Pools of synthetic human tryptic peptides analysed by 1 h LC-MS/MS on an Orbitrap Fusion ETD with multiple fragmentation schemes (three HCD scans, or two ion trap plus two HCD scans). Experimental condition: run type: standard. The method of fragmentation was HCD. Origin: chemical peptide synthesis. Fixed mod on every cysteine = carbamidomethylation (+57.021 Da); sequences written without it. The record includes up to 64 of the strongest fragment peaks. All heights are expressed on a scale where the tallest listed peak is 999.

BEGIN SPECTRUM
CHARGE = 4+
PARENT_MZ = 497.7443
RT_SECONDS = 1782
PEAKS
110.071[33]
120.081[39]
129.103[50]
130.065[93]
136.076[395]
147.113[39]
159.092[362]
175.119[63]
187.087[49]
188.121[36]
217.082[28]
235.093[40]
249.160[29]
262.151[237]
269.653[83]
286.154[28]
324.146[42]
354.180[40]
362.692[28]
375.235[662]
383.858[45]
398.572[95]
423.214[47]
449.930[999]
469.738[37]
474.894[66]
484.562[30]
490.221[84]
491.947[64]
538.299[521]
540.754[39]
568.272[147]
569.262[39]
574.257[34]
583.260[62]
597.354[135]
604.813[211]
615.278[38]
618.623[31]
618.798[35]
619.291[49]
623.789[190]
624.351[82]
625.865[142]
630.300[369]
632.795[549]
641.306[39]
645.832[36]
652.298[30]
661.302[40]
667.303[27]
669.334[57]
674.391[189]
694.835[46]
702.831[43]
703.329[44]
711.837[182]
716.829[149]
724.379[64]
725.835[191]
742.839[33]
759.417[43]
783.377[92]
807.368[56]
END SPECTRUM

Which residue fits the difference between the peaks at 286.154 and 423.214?
Taking the difference yields 137.060, in agreement with histidine (H), residue mass 137.059.

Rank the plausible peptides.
{"VWHNNEGRSPSWYLSR": "99%"}

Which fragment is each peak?
375.235 y(3), 632.795 b(11)^2+, 538.299 y(4), 136.076 imm Y, 630.300 y(15)^3+, 159.092 imm W, 262.151 y(2), 604.813 y(10)^2+, 725.835 b(12)^2+, 623.789 b(11)-H2O^2+, 716.829 b(12)-H2O^2+, 568.272 y(14)^3+, 783.377 y(13)^2+, 269.653 y(4)^2+, 724.379 y(5), 175.119 y(1), 669.334 y(11)^2+, 807.368 b(13)^2+, 423.214 b(3), 324.146 internal-WH, 354.180 y(5)-NH3^2+, 540.754 b(9)^2+, 188.121 y(3)^2+, 110.071 imm H, 286.154 b(2), 362.692 y(5)^2+